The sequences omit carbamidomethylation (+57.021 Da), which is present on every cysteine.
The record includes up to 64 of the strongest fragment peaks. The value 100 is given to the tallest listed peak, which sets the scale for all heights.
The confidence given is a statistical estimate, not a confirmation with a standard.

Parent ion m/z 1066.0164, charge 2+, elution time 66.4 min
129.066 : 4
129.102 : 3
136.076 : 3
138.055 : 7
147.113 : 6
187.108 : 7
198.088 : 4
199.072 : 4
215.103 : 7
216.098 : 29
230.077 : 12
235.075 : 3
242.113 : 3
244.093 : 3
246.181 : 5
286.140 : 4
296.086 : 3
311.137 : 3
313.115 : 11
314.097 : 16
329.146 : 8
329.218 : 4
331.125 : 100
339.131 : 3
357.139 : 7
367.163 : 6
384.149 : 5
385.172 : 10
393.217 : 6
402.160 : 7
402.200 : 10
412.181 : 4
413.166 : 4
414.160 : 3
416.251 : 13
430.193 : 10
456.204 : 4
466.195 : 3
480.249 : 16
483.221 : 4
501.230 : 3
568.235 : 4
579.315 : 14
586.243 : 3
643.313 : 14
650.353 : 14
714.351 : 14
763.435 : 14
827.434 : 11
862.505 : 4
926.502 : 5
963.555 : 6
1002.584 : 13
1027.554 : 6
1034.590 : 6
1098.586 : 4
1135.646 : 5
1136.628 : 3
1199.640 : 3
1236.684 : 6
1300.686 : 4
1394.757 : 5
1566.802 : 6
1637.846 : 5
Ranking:
- TNDVAGDGTTTATVLAYSM[+15.9949]VK [99%]
Modifications: oxidation on M19; Chemical formula: C89H147N23O35S; Calculated mass: 2130.0151 Da; Error: +1.5 ppm; Matched intensity: 83%; Bonds covered: 16 of 20; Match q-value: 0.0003; Taxon: Treponema denticola
Ions assigned:
331.125	b3
216.098	b2
480.249	y4
314.097	b3-NH3
763.435	y7-CH4SO
650.353	y6-CH4SO
714.351	y6
579.315	y5-CH4SO
643.313	y5
416.251	y4-CH4SO
230.077	internal ND
313.115	b3-H2O
827.434	y7
430.193	b4
402.200	a4
329.146	internal NDV
187.108	internal DV-CO
215.103	internal DV
1566.802	y16-CH4SO
963.555	y9-CH4SO
1034.590	y10-CH4SO
1236.684	y12-CH4SO
1027.554	y9
393.217	y3
147.113	y1
246.181	y2
1394.757	y14-CH4SO
1637.846	y17-CH4SO
926.502	y8
862.505	y8-CH4SO
329.218	y3-CH4SO
483.221	b5-H2O
286.140	internal DVA
1300.686	y12
413.166	b4-NH3
199.072	b2-NH3
198.088	b2-H2O
412.181	b4-H2O
129.066	internal AG
1098.586	y10
136.076	Imm-Y
501.230	b5
129.102	y1-H2O
235.075	internal SM[+15.9949]
1199.640	y11
244.093	internal AGD

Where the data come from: The sample comes from Treponema denticola ATCC 35405. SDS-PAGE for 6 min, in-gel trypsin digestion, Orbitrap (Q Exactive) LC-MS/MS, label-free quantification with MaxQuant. Recorded for this sample: strain: ATCC 35405. The digestion used trypsin. Data were collected with HCD fragmentation on Q Exactive.